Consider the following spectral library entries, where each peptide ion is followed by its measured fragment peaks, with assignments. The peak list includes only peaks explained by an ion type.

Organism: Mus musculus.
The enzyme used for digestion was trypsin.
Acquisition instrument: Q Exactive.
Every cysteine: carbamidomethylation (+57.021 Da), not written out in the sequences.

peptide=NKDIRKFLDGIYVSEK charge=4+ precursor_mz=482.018
102.055(10) [imm(E)]
120.081(40) [imm(F)]
129.102(96) [y1-H2O]
130.086(14) [y1-NH3]
136.076(89) [imm(Y)]
143.118(12) [GI-CO internal]
147.113(24) [y1]
171.113(5) [GI internal]
217.081(5) [SE internal]
226.118(11) [b2-NH3]
235.144(16) [YV-CO internal]
243.147(7) [b2]
258.144(12) [y2-H2O]
263.138(7) [YV internal]
276.154(8) [y2]
358.172(37) [b3]
363.187(64) [y3]
462.255(50) [y4]
508.309(10) [b8²⁺]
565.816(7) [b9²⁺]
625.318(91) [y5]
642.366(7) [b11-NH3²⁺]
795.425(6) [y7]
1187.653(50) [b10]
1272.739(100) [a11]
1300.733(57) [b11]
1567.877(35) [y13]
Assignment confidence: almost certain, 99%

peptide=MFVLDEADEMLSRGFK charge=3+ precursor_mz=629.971
120.081(100) [imm(F)]
129.102(82) [y1-H2O]
130.086(4) [y1-NH3]
147.112(8) [y1]
173.128(8) [LS-CO internal]
201.123(12) [LS internal]
245.075(8) [DE internal]
251.121(62) [a2]
279.116(28) [b2]
594.331(10) [y5]
838.458(7) [y7]
967.493(5) [y8]
1082.529(9) [y9]
1282.604(7) [y11]
1510.711(74) [y13]
1609.783(94) [y14]
1756.852(33) [y15]
Assignment confidence: almost certain, 99%